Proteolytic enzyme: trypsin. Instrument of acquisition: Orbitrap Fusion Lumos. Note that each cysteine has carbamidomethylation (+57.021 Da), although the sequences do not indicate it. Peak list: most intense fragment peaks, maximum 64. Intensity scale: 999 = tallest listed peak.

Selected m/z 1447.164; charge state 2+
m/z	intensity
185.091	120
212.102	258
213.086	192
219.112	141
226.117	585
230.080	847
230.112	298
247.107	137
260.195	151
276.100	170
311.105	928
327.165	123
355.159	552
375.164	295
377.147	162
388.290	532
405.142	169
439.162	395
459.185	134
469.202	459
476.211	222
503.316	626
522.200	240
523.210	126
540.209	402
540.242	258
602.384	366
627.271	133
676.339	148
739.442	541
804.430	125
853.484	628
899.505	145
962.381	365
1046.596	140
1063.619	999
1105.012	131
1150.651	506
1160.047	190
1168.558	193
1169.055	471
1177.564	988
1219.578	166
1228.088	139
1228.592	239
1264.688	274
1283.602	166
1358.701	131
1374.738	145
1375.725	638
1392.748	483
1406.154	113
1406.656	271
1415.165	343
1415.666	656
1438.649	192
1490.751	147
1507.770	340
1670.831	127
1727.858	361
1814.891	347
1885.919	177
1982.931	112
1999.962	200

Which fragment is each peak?
1063.619 is y9 | 1177.564 is y21 2+ | 311.105 is b2 | 1415.666 is parent-CH4SO 2+ isotope | 1375.725 is y12-NH3 | 853.484 is y7 | 503.316 is y4 | 226.117 is internal-PQ | 355.159 is internal-PQE | 739.442 is y6 | 388.290 is y3 | 1150.651 is y10 | 1392.748 is y12 | 1169.055 is y21-NH3 2+ | 469.202 is internal-PQEN | 540.209 is b4 | 439.162 is b3 | 602.384 is y5 | 1727.858 is y15 | 1814.891 is y16 | 1415.165 is parent-CH4SO 2+ | 1507.770 is y13 | 230.112 is internal-QT | 375.164 is b3-CH4SO | 1264.688 is y11 | 212.102 is internal-QT-H2O | 522.200 is b4-H2O | 1228.592 is y22 2+ isotope | 476.211 is b4-CH4SO | 1999.962 is y18 | 1168.558 is y21-H2O 2+ | 1438.649 is parent-NH3 2+ | 1885.919 is y17 | 276.100 is internal-M(ox)Q | 1219.578 is y22-NH3 2+ | 1283.602 is y23-NH3 2+ | 377.147 is internal-M(ox)QT | 260.195 is y2 | 676.339 is internal-PINHVD | 1490.751 is y13-NH3 | 1374.738 is y12-H2O | 1046.596 is y9-NH3 | 1228.088 is y22 2+ | 247.107 is b2-CH4SO | 627.271 is internal-PQENAS | 1670.831 is y14 | 327.165 is internal-QTP | 185.091 is internal-SP | 1982.931 is y18-NH3

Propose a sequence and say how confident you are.
YM(ox)QTPQENASGYDQNSPINHVDKLK
How sure: firm